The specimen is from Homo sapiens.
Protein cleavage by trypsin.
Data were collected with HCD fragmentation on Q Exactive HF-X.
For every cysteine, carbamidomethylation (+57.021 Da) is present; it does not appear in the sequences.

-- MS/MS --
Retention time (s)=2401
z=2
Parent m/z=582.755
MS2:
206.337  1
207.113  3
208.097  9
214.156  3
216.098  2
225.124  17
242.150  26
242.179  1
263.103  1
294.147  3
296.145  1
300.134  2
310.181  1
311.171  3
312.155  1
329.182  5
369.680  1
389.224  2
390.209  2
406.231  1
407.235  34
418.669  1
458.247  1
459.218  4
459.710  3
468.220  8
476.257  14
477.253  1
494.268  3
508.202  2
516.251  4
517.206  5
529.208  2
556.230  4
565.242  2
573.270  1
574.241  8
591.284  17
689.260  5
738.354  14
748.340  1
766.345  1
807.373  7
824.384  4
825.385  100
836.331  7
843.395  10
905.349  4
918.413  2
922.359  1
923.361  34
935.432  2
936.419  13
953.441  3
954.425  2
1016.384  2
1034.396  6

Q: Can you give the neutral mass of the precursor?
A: 1163.495 Da; that is (m/z − 1.00728) times 2.

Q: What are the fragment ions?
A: 310.181 y2, 407.235 y3, 574.241 y4, 689.260 y5, 836.331 y6, 418.669 y6++, 923.361 y7, 242.150 b2, 329.182 b3, 476.257 b4, 591.284 b5, 389.224 y3-H2O, 390.209 y3-NH3, 296.145 y5-H3PO4++, 738.354 y6-H3PO4, 369.680 y6-H3PO4++, 825.385 y7-H3PO4, 905.349 y7-H2O, 953.441 y8-H3PO4, 1034.396 y8-NH3, 517.206 y8-H2O++, 225.124 b2-NH3, 311.171 b3-H2O, 312.155 b3-NH3, 573.270 b5-H2O, 214.156 a2, 216.098 int QS, 263.103 int FD

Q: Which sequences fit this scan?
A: LQSFDS[Phospho]PER[Label:13C(6)]
Probability correct: 0.99

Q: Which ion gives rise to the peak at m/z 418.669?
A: The peak at m/z 418.669 belongs to y6++, i.e. the last 6 residues (FDSPER), charge 2+.

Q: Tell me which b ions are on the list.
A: b2, b3, b4 and b5.

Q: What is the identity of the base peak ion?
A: At m/z 825.385: y7-H3PO4, corresponding to the last 7 residues (SFDSPER), charge 1+ after loss of phosphoric acid.